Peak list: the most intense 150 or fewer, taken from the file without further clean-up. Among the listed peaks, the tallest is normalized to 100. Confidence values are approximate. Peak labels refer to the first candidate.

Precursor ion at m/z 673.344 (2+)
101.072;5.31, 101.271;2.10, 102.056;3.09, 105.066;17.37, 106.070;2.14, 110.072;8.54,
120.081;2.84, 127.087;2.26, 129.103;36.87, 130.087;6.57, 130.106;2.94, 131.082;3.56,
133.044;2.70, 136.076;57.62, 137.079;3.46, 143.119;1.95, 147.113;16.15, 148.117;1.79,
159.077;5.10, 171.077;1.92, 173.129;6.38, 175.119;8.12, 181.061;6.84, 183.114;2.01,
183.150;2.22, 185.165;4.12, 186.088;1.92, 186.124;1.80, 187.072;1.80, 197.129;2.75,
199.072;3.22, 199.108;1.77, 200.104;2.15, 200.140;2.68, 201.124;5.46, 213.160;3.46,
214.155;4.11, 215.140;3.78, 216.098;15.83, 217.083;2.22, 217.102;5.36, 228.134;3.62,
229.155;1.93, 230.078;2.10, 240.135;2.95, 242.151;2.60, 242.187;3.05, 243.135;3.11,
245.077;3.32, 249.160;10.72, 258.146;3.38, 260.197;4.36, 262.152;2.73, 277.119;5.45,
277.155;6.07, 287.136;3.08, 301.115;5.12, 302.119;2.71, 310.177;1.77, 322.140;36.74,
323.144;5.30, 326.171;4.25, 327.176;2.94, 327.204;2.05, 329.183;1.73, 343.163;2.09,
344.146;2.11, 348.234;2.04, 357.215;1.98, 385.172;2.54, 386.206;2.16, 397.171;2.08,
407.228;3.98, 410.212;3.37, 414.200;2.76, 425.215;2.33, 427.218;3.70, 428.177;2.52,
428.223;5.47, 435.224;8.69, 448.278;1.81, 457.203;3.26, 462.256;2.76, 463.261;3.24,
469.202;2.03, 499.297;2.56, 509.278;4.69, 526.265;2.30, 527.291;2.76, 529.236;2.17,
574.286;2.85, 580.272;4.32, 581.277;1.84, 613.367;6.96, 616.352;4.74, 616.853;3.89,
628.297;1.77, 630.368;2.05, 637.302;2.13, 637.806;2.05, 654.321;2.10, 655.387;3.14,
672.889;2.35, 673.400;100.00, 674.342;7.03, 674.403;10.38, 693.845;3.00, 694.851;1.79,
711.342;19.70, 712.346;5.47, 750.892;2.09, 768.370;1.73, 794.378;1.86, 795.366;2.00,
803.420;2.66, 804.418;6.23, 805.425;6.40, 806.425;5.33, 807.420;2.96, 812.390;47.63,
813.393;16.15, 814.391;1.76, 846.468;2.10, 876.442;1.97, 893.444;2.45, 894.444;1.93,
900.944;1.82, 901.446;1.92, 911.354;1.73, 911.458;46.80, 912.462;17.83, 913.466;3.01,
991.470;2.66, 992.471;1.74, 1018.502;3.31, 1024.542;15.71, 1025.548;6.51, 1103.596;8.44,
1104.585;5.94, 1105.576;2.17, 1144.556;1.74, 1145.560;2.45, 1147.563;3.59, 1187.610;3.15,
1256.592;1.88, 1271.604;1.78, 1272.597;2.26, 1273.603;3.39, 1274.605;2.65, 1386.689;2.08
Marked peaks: 175.119 y1 +R, 262.152 y2 +S, 425.215 y3 +Y, 526.265 y4 +T, 654.321 y5 +Q, 711.342 y6 +G, 812.390 y7 +T, 911.458 y8 +V, 1024.542 y9 +I, 1187.610 y10 +Y, 159.077 b2 +SA, 322.140 b3 +Y, 435.224 b4 +I, 794.378 y7-H2O, 795.366 y7-NH3, 893.444 y8-H2O, 131.082 a2, 407.228 a4, 173.129 int. VT-CO, 183.114 int. VT-H2O, 185.165 int. IV-CO, 186.088 int. GQ, 201.124 int. VT, 213.160 int. IV, 240.135 int. VTG-H2O, 249.160 int. YI-CO, 258.146 int. VTG, 277.155 int. YI, 287.136 int. TGQ, 386.206 int. VTGQ, 101.072 imm Q, 136.076 imm Y, 137.079 imm Y M+1, 323.144 b3 M+1, 712.346 y6 M+1, 813.393 y7 M+1, 814.391 y7 M+2, 894.444 y8-H2O M+1, 912.462 y8 M+1, 913.466 y8 M+2, 1025.548 y9 M+1
Candidate: SAYIVTGQTYSR
Probability: 99%
Runners-up: none in contention
Modified residues: none | Formula: C59H92N16O20 | Share of listed intensity explained: 43% | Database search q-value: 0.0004 | From protein: Adenylosuccinate lyase (LOC116302052, A0A6P8IJY9) | Residues: 233-244 | Order not shown by the fragments: S1-A2

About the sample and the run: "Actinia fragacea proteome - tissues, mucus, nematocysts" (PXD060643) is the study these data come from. In terms of species, the sample is from Actinia fragacea. Enzyme used for proteolysis: trypsin. The measurements used Q Exactive HF as the mass spectrometer and HCD for fragmentation.